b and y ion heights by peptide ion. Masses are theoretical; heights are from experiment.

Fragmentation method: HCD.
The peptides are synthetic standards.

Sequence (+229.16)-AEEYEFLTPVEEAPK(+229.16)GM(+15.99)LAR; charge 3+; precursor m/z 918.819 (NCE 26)
175.1190/333 (y_1),
301.2073/166 (b_1),
430.2499/333 (b_2),
509.3075/333 (y_7++),
544.8260/999 (y_8++),
559.2925/333 (b_3),
609.3473/333 (y_9++),
722.3558/166 (b_4),
771.9292/999 (y_12++),
822.4531/333 (y_13++),
851.3984/666 (b_5),
878.9951/166 (y_14++),
952.5293/333 (y_15++),
998.4669/500 (b_6),
1017.6077/333 (y_7),
1111.5509/333 (b_7),
1212.5986/500 (b_8)

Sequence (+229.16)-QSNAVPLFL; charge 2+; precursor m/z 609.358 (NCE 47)
132.1019/30 (y_1),
279.1703/170 (y_2),
358.2288/230 (b_1),
445.2608/150 (b_2),
559.3038/869 (b_3),
630.3409/999 (b_4),
729.4092/320 (b_5),
826.4620/10 (b_6)

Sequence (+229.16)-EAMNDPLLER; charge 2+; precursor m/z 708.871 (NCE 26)
175.1190/90 (y_1),
359.2128/60 (b_1),
430.2499/30 (b_2),
561.2904/30 (b_3),
627.3824/999 (y_5),
675.3333/20 (b_4),
790.3603/909 (b_5),
856.4523/10 (y_7),
987.4928/20 (y_8),
1000.4971/50 (b_7),
1058.5299/40 (y_9),
1113.5812/20 (b_8),
1242.6238/40 (b_9)

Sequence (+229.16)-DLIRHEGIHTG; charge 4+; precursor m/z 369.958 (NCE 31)
177.0870/370 (y_2),
242.6293/20 (y_5++),
288.8466/140 (b_5+++),
314.1459/180 (y_3),
331.8608/50 (b_6+++),
345.1971/999 (b_1),
350.8680/100 (b_7+++),
364.2368/699 (b_4++),
375.6801/10 (y_7++),
378.2122/20 (y_10+++),
388.5627/10 (b_8+++),
427.2299/30 (y_4),
432.7663/410 (b_5++),
434.2490/20 (b_9+++),
453.7307/50 (y_8++),
458.2812/440 (b_2),
484.2514/100 (y_5),
497.2876/160 (b_6++),
510.2727/50 (y_9++),
525.7983/979 (b_7++),
566.8147/10 (y_10++),
571.3653/140 (b_3),
582.3403/539 (b_8++),
613.2940/30 (y_6),
727.4664/140 (b_4),
750.3529/10 (y_7),
1050.5894/40 (b_7)

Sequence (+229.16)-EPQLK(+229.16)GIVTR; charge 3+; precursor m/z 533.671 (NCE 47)
175.1190/989 (y_1),
276.1666/120 (y_2),
359.2128/999 (b_1),
375.2350/70 (y_3),
451.8029/30 (y_6++),
456.2656/70 (b_2),
488.3191/40 (y_4),
508.3449/40 (y_7++),
527.8367/210 (b_5++),
545.3406/250 (y_5),
556.3474/669 (b_6++),
572.3742/80 (y_8++),
584.3242/340 (b_3),
612.8895/170 (b_7++),
620.9006/649 (y_9++),
662.4236/50 (b_8++),
697.4082/90 (b_4),
902.5984/30 (y_6),
1240.7938/30 (y_9)

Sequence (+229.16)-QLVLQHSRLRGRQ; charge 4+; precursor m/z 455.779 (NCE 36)
147.0764/50 (y_1),
315.1957/20 (y_5++),
337.1969/60 (y_8+++),
358.2288/639 (b_1),
360.1990/40 (y_3),
379.8831/50 (y_9+++),
417.5778/40 (y_10+++),
436.7623/40 (y_7++),
450.6006/20 (y_11+++),
471.3128/999 (b_2),
505.2917/180 (y_8++),
558.6794/50 (b_12+++),
569.3210/120 (y_9++),
570.3813/589 (b_3),
596.3616/40 (b_8++),
625.8631/170 (y_10++),
675.3973/40 (y_11++),
683.4653/160 (b_4),
731.9393/30 (y_12++),
811.5239/60 (b_5)

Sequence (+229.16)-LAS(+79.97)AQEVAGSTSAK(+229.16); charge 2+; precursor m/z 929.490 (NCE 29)
343.2543/859 (b_1),
376.2757/999 (y_1),
414.2914/709 (b_2),
447.3128/260 (y_2),
534.3448/370 (y_3),
635.3926/240 (y_4),
722.4246/230 (y_5),
779.4460/679 (y_6),
850.4832/799 (y_7),
909.4280/180 (b_6),
949.5516/500 (y_8),
1008.4965/160 (b_7),
1078.5941/350 (y_9),
1206.6527/160 (y_10),
1277.6898/300 (y_11)

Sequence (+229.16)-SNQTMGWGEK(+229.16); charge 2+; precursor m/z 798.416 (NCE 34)
317.2022/380 (b_1),
376.2757/889 (y_1),
431.2452/340 (b_2),
505.3183/290 (y_2),
559.3038/619 (b_3),
562.3398/929 (y_3),
660.3514/609 (b_4),
748.4191/380 (y_4),
791.3919/569 (b_5),
805.4406/999 (y_5),
848.4134/529 (b_6),
936.4811/519 (y_6),
1034.4927/420 (b_7),
1037.5287/470 (y_7),
1091.5142/210 (b_8),
1165.5873/160 (y_8),
1220.5568/320 (b_9),
1279.6302/280 (y_9)

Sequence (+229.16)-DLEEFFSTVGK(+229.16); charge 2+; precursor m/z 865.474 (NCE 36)
345.1971/819 (b_1),
376.2757/420 (y_1),
433.2972/999 (y_2),
458.2812/300 (b_2),
532.3656/480 (y_3),
587.3238/739 (b_3),
633.4133/350 (y_4),
716.3664/959 (b_4),
720.4453/589 (y_5),
863.4348/699 (b_5),
867.5137/619 (y_6),
1010.5032/420 (b_6),
1014.5822/509 (y_7),
1097.5353/310 (b_7),
1143.6248/350 (y_8),
1198.5829/230 (b_8),
1272.6674/200 (y_9),
1297.6514/140 (b_9),
1385.7513/180 (y_10)

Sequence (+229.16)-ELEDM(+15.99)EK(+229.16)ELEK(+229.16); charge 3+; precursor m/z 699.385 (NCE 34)
359.2128/696 (b_1),
376.2757/528 (y_1),
472.2969/236 (b_2),
505.3183/258 (y_2),
552.8551/494 (y_5++),
601.3395/292 (b_3),
617.3764/236 (y_6++),
618.4024/370 (y_3),
675.3548/56 (b_7++),
690.8941/281 (y_7++),
716.3664/999 (b_4),
739.8761/90 (b_8++),
747.4450/191 (y_4),
796.4181/22 (b_9++),
812.9288/34 (y_9++),
860.9394/90 (b_10++),
869.4709/67 (y_10++),
992.4444/22 (b_6)